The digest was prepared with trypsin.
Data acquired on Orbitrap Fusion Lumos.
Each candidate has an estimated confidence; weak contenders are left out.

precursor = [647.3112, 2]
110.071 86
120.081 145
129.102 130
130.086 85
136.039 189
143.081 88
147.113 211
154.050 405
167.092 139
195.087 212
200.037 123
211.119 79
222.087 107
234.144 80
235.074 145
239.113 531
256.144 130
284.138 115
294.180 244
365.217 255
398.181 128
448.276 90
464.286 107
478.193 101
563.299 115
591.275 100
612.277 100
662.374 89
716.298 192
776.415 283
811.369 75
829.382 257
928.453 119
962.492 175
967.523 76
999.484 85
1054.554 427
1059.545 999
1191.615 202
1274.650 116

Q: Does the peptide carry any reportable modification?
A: Yep: oxidation on M2.

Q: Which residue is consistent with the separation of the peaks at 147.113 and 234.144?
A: Peak-to-peak difference 87.031; matches serine (S), residue mass 87.032.

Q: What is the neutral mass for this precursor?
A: 1292.608 Da, calculated as (m/z − 1.00728) × 2.

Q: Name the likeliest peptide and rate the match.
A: {"SM[Oxidation]PWNVDTLSK": "high, 99%"}

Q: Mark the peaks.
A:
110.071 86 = unassigned
120.081 145 = unassigned
129.102 130 = y1-H2O
130.086 85 = y1-NH3
136.039 189 = unassigned
143.081 88 = unassigned
147.113 211 = y1
154.050 405 = unassigned
167.092 139 = unassigned
195.087 212 = unassigned
200.037 123 = unassigned
211.119 79 = unassigned
222.087 107 = unassigned
234.144 80 = y2
235.074 145 = b2
239.113 531 = unassigned
256.144 130 = unassigned
284.138 115 = unassigned
294.180 244 = unassigned
365.217 255 = unassigned
398.181 128 = internal-PWN
448.276 90 = y4
464.286 107 = unassigned
478.193 101 = unassigned
563.299 115 = y5
591.275 100 = unassigned
612.277 100 = internal-PWNVD
662.374 89 = y6
716.298 192 = unassigned
776.415 283 = y7
811.369 75 = unassigned
829.382 257 = unassigned
928.453 119 = unassigned
962.492 175 = y8
967.523 76 = unassigned
999.484 85 = unassigned
1054.554 427 = unassigned
1059.545 999 = y9
1191.615 202 = unassigned
1274.650 116 = unassigned

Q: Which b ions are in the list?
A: b2.

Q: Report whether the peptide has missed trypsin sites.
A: No missed sites.

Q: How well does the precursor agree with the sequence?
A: The computed m/z is 647.3108; the error is therefore +0.6 ppm.